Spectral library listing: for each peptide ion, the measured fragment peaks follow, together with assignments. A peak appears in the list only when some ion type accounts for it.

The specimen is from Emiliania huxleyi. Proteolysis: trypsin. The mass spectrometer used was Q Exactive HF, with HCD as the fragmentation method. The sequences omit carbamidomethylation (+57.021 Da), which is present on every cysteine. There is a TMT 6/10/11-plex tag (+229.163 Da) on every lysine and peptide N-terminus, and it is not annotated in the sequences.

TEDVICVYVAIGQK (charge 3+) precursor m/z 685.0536
133.043; 257 (imm. C(cam))
136.076; 993 (imm. Y)
230.170; 999 (whole tag)
235.144; 230 (VY-CO internal)
263.139; 169 (VY internal)
376.276; 839 (y1)
487.308; 157 (y2-NH3)
504.335; 289 (y2)
544.329; 72 (y3-NH3)
561.356; 970 (y3)
575.288; 377 (b3)
674.356; 556 (b4)
674.440; 176 (y4)
745.478; 129 (y5)
787.440; 335 (b5)
947.471; 291 (b6)
1046.538; 170 (b7)
Posterior probability: 99%

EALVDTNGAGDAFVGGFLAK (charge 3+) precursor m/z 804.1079
120.081; 652 (imm. F)
172.072; 76 (NG internal)
198.088; 70 (TN-H2O internal)
216.098; 46 (TN internal)
230.171; 451 (whole tag)
244.093; 74 (AGD internal)
262.119; 66 (GGF internal)
273.120; 50 (TNG internal)
301.115; 51 (GAGD internal)
359.213; 118 (b1)
376.276; 961 (y1)
388.147; 47 (DTNG internal)
430.251; 229 (b2)
447.313; 999 (y2)
543.335; 555 (b3)
560.398; 348 (y3)
642.403; 593 (b4)
707.466; 73 (y4)
757.430; 320 (b5)
764.488; 94 (y5)
821.509; 244 (y6)
858.477; 62 (b6)
920.579; 84 (y7)
972.521; 79 (b7)
Posterior probability: 99%

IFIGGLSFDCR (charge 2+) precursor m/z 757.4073
120.081; 165 (imm. F)
133.043; 34 (imm. C(cam))
158.093; 67 (y1-NH3)
175.119; 129 (y1)
230.170; 999 (whole tag)
315.167; 75 (GGLS internal)
315.260; 185 (a1)
318.123; 88 (y2-NH3)
335.150; 522 (y2)
343.255; 285 (b1)
462.328; 33 (a2)
490.323; 182 (b2)
603.407; 56 (b3)
660.429; 31 (b4)
717.450; 49 (b5)
Posterior probability: 99%

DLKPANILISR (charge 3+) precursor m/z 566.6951
158.093; 105 (y1-NH3)
175.119; 309 (y1)
230.170; 999 (whole tag)
301.207; 60 (y5++)
317.203; 44 (a1)
345.197; 125 (b1)
408.273; 89 (b3++)
458.281; 42 (b2)
549.340; 172 (b6++)
605.882; 78 (b7++)
662.425; 39 (b8++)
677.444; 39 (y10++)
883.537; 72 (y8)
Posterior probability: 99%